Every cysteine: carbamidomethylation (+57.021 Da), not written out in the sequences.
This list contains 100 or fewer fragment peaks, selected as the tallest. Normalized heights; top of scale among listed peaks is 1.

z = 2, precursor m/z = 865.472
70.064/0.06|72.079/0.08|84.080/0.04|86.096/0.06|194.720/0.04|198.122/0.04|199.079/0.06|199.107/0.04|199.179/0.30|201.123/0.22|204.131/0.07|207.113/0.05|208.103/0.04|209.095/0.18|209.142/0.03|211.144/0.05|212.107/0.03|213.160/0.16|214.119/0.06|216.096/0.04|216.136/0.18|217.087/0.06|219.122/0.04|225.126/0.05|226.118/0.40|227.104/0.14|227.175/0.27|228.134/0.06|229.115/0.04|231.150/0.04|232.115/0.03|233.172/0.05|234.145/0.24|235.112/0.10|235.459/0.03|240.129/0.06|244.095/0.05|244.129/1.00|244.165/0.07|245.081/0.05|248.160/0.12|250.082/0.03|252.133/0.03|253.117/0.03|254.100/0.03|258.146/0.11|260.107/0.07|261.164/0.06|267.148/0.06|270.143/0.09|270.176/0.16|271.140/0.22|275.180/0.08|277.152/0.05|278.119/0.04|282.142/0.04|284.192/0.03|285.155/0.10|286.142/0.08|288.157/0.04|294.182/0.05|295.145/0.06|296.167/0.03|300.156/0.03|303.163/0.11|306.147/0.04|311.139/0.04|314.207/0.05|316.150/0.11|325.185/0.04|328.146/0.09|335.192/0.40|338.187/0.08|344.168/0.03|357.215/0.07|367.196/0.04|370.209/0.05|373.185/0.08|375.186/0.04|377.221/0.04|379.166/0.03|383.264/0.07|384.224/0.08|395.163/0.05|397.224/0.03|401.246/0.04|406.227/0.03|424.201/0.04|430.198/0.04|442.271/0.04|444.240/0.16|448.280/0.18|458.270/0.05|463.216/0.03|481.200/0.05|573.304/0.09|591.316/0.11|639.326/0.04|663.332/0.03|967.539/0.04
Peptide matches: {"SLDKFFSAVSTVLTSK": 0.55}
Neutral mass: 1728.929 Da
Explained peaks:
imm(K-NH3) 84.080
imm(L/I) 86.096
b2 201.123
y2-H2O 216.136
y2 234.145
int. SAV 258.146
a3 288.157
int. FSA 306.147
int. TVL 314.207
b3 316.150
y3 335.192
int. LDK 357.215
y4 448.280
b5-H2O 573.304
b5 591.316

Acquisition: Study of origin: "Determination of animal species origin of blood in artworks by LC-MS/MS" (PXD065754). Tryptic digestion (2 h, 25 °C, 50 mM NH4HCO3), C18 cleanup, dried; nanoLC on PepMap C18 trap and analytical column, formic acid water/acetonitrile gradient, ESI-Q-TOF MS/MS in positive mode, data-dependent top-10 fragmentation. Experimental condition: extract: tryptic peptide digest. enzyme=trypsin. Measured on timsTOF HT.